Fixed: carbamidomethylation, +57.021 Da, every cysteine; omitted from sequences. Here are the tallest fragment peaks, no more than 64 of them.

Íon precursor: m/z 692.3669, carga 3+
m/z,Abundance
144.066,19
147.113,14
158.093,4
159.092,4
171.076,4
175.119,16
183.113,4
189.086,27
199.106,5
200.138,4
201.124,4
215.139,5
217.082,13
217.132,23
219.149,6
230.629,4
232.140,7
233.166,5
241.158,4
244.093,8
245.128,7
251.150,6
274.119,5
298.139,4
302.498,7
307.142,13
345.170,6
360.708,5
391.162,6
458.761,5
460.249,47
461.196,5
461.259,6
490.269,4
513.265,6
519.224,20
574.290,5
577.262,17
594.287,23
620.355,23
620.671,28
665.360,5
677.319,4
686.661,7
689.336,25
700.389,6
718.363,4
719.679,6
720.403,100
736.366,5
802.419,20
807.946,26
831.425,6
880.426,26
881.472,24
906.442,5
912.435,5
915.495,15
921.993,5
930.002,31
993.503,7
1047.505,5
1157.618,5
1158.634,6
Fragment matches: 147.113 = y(1) +K; 689.336 = y(5); 345.170 = y(5)^2+; 802.419 = y(6) +I; 915.495 = y(7) +I; 1157.618 = y(9) +EI; 807.946 = y(13)^2+; 881.472 = y(14)^2+ +F; 930.002 = y(15)^2+ +P; 217.082 = b(2) +DT; 461.196 = b(4) +PF; 1047.505 = b(9); 189.086 = a(2)
Proposed peptides: {"DTPFSQ[Deamidated]IKEIIIHQNYK": "fairly high"}
Mods: deamidation on Q6
Formula: C95H147N23O29
Intensity explained: 28%
Organism: Homo sapiens
Order not shown by the fragments: D1-T2, S5-K8, H13-Y16

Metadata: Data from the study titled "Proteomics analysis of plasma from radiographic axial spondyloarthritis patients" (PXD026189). Species: Homo sapiens. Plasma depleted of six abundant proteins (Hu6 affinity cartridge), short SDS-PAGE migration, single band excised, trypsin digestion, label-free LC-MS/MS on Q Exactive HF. Sample details: material: depleted plasma; treatment: adalimumab; clinical group: axial spondyloarthritis, non-responder. Cleaved with trypsin. Instrument for these spectra: Q Exactive HF.